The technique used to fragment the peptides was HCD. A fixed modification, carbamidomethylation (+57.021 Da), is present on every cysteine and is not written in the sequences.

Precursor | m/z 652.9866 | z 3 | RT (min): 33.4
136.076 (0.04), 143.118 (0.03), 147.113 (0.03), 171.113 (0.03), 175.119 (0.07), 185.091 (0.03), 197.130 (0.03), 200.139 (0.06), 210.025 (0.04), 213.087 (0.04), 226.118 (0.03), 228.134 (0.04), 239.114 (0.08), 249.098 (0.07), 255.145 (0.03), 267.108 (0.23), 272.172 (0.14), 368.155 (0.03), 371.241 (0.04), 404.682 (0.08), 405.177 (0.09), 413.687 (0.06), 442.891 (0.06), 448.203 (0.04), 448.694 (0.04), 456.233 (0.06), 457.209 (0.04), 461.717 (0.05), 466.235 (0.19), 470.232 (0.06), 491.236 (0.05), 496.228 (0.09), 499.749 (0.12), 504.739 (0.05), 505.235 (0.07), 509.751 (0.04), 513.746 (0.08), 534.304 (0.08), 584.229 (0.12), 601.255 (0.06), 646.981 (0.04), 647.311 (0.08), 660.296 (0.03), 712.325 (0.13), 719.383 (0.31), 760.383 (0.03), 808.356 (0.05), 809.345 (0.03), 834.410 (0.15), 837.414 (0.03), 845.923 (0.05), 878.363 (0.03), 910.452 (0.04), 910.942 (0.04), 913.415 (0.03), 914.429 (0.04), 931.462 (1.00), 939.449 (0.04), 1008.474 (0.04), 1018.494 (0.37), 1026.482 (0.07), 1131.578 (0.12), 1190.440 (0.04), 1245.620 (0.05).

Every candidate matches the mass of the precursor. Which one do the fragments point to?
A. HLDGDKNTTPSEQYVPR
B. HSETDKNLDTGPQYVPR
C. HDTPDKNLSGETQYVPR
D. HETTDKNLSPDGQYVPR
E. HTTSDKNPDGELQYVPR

HETTDKNLSPDGQYVPR, labeled D. Matching the b and y ions to the spectrum gives 6 for A, 6 for B, 10 for C, 23 for D and 7 for E.

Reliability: very strong
Identified fragments:
136.076,immonium Y
175.119,y(1)+
185.091,internal-SP
197.130,internal-VP
200.139,internal-NL-CO
213.087,internal-PD
228.134,internal-NL
239.114,a(2)+
249.098,b(2)-H2O+
255.145,y(2)-NH3+
267.108,b(2)+
272.172,y(2)+
368.155,b(3)+
371.241,y(3)+
404.682,b(7)-H2O++
405.177,b(7)-NH3++
413.687,b(7)++
461.717,b(8)-NH3++
466.235,y(8)++
470.232,b(8)++
504.739,b(9)-H2O++
505.235,b(9)-NH3++
509.751,y(9)++
513.746,b(9)++
534.304,y(4)+
584.229,b(5)+
646.981,p-H2O+++
647.311,p-NH3+++
660.296,internal-PDGQYV
712.325,b(6)+
719.383,y(6)+
808.356,b(7)-H2O+
809.345,b(7)-NH3+
834.410,y(7)+
837.414,y(15)-NH3++
845.923,y(15)++
910.452,y(16)++
914.429,y(8)-NH3+
931.462,y(8)+
939.449,b(8)+
1008.474,b(9)-H2O+
1018.494,y(9)+
1026.482,b(9)+
1131.578,y(10)+
1245.620,y(11)+